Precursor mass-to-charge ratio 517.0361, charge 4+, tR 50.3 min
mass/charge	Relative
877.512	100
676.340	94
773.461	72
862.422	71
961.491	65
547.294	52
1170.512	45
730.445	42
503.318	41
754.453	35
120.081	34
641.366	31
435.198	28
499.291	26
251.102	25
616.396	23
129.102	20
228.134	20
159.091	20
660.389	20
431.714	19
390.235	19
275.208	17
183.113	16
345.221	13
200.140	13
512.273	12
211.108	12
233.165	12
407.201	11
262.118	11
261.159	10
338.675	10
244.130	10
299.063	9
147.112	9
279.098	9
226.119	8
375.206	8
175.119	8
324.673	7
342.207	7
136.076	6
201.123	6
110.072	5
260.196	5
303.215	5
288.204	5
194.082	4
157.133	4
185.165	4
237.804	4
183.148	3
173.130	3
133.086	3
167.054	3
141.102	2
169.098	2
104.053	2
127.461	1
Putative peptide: LNPEAHIQWVFNILDKK (confidence 99%)
Modifications: none
Error: -0.2 ppm
Explained intensity: 42%
Backbone bonds with an ion: 8 of 16
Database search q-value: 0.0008
Observed mass: 2064.115 Da
Order not shown by the fragments: L1-N2, P3-V10
Interpreted peaks:
- 110.072: imm. H
- 120.081: imm. F
- 129.102: y1-18
- 147.112: y1
- 159.091: imm. W
- 200.140: a2
- 211.108: b2-17
- 228.134: b2
- 275.208: y2
- 390.235: y3
- 435.198: internal-PEAH
- 503.318: y4
- 616.396: y5
- 676.340: internal-PEAHIQ
- 730.445: y6
- 877.512: y7

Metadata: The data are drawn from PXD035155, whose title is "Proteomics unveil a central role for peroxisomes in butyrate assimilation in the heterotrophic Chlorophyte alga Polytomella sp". The biological source of the sample is Polytomella sp. SAG 198.80. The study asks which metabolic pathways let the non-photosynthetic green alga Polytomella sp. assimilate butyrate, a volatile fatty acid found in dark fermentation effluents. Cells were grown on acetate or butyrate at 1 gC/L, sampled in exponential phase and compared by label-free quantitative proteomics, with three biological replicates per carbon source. The sample: strain: SAG 198.80; material: cells; medium: HAP medium with acetate (1 gC/L); time: exponential growth phase. Digestion of the proteins employed trypsin. Mass spectrometer: Q Exactive HF.